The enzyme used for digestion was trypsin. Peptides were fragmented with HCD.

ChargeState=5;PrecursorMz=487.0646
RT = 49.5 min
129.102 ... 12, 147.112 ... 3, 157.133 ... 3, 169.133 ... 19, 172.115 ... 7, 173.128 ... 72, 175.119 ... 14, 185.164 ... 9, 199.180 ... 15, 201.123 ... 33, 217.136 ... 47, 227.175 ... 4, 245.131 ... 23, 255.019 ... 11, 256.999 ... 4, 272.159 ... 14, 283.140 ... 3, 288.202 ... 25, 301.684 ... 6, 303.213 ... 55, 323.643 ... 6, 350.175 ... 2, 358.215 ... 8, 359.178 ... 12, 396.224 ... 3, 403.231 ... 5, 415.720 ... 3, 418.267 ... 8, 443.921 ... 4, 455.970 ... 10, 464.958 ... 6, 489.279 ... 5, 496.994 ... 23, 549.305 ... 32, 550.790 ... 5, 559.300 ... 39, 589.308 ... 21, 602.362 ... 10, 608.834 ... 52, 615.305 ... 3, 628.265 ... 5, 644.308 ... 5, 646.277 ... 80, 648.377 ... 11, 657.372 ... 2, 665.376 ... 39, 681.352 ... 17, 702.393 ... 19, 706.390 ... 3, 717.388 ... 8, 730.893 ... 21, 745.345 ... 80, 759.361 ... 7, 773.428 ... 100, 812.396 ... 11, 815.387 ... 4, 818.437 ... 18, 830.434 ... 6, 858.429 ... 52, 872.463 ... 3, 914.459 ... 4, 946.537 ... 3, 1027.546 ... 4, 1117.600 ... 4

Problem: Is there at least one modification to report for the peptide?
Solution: No modifications to list.

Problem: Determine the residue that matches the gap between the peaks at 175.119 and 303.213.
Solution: The gap equals 128.094 and corresponds to lysine (K), which has a residue mass of 128.095.

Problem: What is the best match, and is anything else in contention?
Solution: TERGSDVIIMLVGNKTDLADKR
Certainty: very high, 99%

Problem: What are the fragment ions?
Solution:
mz,ion
745.345,b7
646.277,b6
303.213,y2
858.429,b8
608.834,y11++
217.136,int. IM-CO
559.300,y10++
665.376,y12++
245.131,int. IM
730.893,y13++
818.437,y7
199.180,int. II-CO
175.119,y1
602.362,y5
358.215,int. IIM
717.388,y6
830.434,a8
323.643,b6++
301.684,y5++
489.279,y4
550.790,y10-NH3++
628.265,b6-H2O
227.175,int. II
443.921,y12+++
1117.600,y10
946.537,y8

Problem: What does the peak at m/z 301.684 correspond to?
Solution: The signal at m/z 301.684 corresponds to y5++, namely the last 5 residues (LADKR), charge 2+.

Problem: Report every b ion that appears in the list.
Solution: b6, b7 and b8.

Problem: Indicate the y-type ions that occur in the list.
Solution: y1, y2, y4, y5, y6, y7, y8, y10, y11, y12 and y13.